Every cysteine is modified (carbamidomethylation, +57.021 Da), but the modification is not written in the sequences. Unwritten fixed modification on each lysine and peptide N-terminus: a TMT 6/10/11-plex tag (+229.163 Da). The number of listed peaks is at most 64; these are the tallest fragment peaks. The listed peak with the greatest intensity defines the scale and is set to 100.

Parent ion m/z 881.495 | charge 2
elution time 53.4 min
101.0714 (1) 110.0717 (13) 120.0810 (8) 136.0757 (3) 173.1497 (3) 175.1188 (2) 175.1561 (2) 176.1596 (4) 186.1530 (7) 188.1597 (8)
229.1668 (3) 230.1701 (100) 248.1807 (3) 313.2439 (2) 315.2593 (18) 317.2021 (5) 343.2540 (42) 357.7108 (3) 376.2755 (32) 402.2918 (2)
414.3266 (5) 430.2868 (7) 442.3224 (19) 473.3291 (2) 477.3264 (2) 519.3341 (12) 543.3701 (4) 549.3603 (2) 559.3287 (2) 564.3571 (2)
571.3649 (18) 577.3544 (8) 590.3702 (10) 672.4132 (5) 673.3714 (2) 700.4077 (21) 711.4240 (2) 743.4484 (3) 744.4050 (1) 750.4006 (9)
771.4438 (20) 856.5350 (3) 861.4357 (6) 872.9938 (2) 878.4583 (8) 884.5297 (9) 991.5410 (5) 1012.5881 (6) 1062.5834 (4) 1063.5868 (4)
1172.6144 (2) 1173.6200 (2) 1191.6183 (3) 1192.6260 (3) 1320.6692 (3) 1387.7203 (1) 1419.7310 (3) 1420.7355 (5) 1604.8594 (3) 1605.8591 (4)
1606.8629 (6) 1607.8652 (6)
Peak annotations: imm Q 101.0714 | whole tag 230.1701 | a1 315.2593 | b1 343.2540 | y1 376.2755 | a2 414.3266 | b2 442.3224 | y2 519.3341 | a3 543.3701 | b3 571.3649 | y3 590.3702 | a4 672.4132 | b4 700.4077 | a5 743.4484 | y4 750.4006 | b5 771.4438 | a6 856.5350 | y5-NH3 861.4357 | y5 878.4583 | b6 884.5297 | y6 991.5410 | b7 1012.5881 | y7 1062.5834 | y7 13C 1063.5868 | b8 1172.6144 | y8-H2O 1173.6200 | y8 1191.6183 | y8 13C 1192.6260 | y9 1320.6692 | y10 1419.7310 | y10 13C 1420.7355
What it could be: {"LVEEAIQCAE(me)K": 0.90}
Modifications: methylation on E10; Intensity explained: 76%; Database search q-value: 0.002; From protein: Enoyl-CoA hydratase, mitochondrial (Echs1, Q8BH95); Protein positions: 218-228; Taxon: Mus musculus

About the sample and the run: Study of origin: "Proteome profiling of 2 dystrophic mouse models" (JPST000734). organism=Mus musculus. Conditions of this sample: strain: C57BL/6 background; material: tibialis anterior muscle; health: mixed: healthy and Duchenne muscular dystrophy models; multiplexed genotypes: wild type, mdx, mdx52 (3 mice each); fraction: IEF fraction 51. Enzymatic digestion was performed using trypsin. Fragment spectra were generated by HCD and measured on Q Exactive.